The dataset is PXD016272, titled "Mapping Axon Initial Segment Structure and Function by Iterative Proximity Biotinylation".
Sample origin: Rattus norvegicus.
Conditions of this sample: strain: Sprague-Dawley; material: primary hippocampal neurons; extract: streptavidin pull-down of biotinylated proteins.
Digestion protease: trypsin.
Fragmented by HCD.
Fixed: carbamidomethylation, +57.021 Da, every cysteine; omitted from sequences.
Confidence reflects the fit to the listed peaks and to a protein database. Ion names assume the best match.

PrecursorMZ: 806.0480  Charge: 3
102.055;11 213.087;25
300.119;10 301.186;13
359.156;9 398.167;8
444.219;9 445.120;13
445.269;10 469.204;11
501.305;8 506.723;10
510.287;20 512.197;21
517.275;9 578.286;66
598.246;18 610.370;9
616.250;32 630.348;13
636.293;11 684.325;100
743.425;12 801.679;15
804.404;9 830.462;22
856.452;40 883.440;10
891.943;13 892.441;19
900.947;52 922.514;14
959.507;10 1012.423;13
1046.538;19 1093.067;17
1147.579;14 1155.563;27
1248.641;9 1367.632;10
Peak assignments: 301.19 y3 +GPK | 501.31 y5 +LS | 630.35 y6 +E | 743.43 y7 +L | 830.46 y8 +S | 959.51 y9 +E | 1046.54 y10 +S | 1147.58 y11 +T | 1248.64 y12 +T | 900.95 y17++ | 359.16 b4 | 616.25 b7 +GAE | 891.94 y17-H2O++ | 892.44 y17-NH3++ | 398.17 b5-H2O | 469.20 b6-H2O | 598.25 b7-H2O | 102.06 a1
Proposed peptides:
#1 EGATGAEPPQTETTSESLELSGPK - highly likely, 90%
Modified residues: none
Chemical formula: C100H162N26O43
Calculated monoisotopic mass: 2415.1289 Da
Intensity explained: 38%
Neutral mass: 2415.122 Da